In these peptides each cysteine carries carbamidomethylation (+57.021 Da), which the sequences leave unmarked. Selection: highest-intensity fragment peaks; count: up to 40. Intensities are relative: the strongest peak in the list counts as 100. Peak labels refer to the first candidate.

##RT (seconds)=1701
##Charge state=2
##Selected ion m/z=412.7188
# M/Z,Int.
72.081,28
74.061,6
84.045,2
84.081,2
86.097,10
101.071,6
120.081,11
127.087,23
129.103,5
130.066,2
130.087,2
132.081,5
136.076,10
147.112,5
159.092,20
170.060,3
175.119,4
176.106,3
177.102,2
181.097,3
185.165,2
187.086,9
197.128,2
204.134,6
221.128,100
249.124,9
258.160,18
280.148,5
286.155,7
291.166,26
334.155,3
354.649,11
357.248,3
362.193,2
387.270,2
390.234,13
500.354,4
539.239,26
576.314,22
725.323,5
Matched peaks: 147.112: y1 +K, 204.134: y2 +G, 291.166: y3 +S, 390.234: y4 +V, 576.314: y5 +W, 362.193: y6^2 +F, 249.124: b2 +TF, 129.103: y1-H2O, 130.087: y1-NH3, 280.148: y5-NH3^2, 74.061: a1, 221.128: a2, 258.160: internal WV-CO, 286.155: internal WV, 334.155: internal FW, 72.081: immonium V, 84.081: immonium K-NH3, 120.081: immonium F, 159.092: immonium W
Shortlist: {"TFWVSGK": "confident, 99%"}
Monoisotopic mass: 823.4228 Da | Share of listed intensity explained: 68% | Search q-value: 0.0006 | Precursor neutral mass: 823.423 Da

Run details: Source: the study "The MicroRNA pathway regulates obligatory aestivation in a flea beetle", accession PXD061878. Species of origin: Psylliodes chrysocephalus. Whole bodies of four females pooled, urea/thiourea extraction, chloroform/methanol precipitation, trypsin digestion in RapiGest, C18 StageTip cleanup; nano-LC reversed phase on Q Exactive HF, data-dependent top-10 HCD, label-free quantification in MaxQuant. Recorded for this sample: material: whole body, adult females (pool of 4). Cleavage enzyme: trypsin. Precursors were fragmented using HCD.